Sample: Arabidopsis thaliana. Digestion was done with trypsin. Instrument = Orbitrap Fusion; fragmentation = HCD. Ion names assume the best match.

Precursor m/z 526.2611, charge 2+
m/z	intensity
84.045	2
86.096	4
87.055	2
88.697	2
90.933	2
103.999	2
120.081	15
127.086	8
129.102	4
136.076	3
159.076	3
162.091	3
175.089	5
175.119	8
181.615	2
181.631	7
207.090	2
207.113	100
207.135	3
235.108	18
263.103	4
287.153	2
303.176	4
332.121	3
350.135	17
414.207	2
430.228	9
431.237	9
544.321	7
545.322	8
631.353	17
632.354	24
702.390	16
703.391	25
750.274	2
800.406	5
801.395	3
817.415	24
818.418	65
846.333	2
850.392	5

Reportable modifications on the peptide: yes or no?
No, none to report.

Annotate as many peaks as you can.
175.119 y1 +R; 303.176 y2 +Q; 431.237 y3 +Q; 544.321 y4 +L; 631.353 y5 +S; 702.390 y6 +A; 817.415 y7 +D; 235.108 b2 +SF; 350.135 b3 +D; 414.207 y3-NH3; 332.121 b3-H2O; 207.113 a2; 159.076 int(AS); 263.103 int(FD); 84.045 immonium Q-NH3; 86.096 immonium L/I; 120.081 immonium F

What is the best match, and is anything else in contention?
SFDASLQQR
Posterior probability: 0.99

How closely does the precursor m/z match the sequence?
The error is -1.7 ppm relative to the theoretical m/z of 526.2620.